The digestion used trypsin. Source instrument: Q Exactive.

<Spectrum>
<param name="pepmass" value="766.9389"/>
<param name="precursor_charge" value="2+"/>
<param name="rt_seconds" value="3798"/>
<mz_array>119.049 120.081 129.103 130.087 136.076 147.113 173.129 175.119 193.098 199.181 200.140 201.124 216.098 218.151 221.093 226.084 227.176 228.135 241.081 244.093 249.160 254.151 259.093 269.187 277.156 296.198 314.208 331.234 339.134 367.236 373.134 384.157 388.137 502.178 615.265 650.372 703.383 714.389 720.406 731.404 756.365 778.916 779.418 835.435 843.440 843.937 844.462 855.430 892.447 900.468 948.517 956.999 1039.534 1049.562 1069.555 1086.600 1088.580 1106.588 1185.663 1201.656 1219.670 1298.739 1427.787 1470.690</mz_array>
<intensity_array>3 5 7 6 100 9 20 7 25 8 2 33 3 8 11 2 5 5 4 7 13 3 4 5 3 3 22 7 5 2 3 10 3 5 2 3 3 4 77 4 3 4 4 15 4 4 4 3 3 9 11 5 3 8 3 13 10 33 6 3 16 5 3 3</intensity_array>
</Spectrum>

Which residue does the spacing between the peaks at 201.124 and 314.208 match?
Here the gap is 113.084, a match for leucine or isoleucine (L/I) with its residue mass of 113.084.

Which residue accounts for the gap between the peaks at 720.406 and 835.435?
Between the peaks lies a gap of 115.029, matching aspartate (D), for which the residue mass is 115.027.

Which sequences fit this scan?
- SLILGTLDPTFSLR [99%]

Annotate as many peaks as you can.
{"120.081": "immonium F", "173.129": "a2", "175.119": "y1", "199.181": "internal LI-28", "201.124": "b2", "227.176": "internal LI", "296.198": "b3-18", "314.208": "b3", "703.383": "y6-17", "720.406": "y6", "835.435": "y7", "948.517": "y8", "1049.562": "y9", "1088.580": "y10-18", "1106.588": "y10", "1201.656": "y11-18", "1219.670": "y11"}
Apparently also in the isolation window: GYYLNEEELVNQIREDLAK [z=3] - y1 147.113, y2 218.151, b2 221.093, y3 331.234, b3 384.157, y6 731.404, y9 1086.600, y10 1185.663, y11 1298.739, y12 1427.787